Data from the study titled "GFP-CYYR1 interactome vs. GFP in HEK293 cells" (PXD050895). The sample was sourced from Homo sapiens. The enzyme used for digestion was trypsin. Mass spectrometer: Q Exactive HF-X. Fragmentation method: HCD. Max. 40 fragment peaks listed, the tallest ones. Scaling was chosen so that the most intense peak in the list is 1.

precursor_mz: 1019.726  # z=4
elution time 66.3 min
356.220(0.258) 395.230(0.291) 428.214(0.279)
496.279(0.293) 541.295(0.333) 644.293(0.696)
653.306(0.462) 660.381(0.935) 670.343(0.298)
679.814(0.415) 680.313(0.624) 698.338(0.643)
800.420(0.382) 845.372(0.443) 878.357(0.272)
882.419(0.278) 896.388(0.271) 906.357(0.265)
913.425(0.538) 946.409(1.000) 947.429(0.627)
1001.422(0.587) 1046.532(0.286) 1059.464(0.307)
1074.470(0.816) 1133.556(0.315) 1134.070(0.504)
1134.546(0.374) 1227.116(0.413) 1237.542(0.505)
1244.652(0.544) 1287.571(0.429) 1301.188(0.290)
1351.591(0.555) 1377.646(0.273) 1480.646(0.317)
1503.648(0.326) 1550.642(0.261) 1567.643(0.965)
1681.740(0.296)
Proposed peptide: SMDKEATDSETNSEVSVSSSYLEPLDLTHIHFNQHK
How sure: 0.60
Close rivals: none found
Neutral mass: 4074.875 Da
Interpreted peaks:
  800.420 y13(2+)
  1046.532 y17(2+)
  1133.556 y19(2+)
  878.357 b8
  1287.571 b24(2+)